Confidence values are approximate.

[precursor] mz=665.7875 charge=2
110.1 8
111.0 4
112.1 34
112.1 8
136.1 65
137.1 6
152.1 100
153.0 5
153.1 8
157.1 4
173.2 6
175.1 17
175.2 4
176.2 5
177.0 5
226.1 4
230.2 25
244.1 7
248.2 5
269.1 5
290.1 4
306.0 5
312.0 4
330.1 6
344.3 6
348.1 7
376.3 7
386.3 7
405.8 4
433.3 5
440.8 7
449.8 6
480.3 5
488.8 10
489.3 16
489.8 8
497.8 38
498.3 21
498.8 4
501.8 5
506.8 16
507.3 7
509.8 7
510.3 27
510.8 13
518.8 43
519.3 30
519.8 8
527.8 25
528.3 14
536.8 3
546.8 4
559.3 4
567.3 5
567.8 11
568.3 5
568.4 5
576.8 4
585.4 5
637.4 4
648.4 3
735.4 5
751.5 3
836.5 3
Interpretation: unidentified

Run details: The origin of the sample is Mus musculus. Experimental condition: strain: C57BL/6J; material: pancreatic islets. Fragment m/z values are accurate only to about 0.5.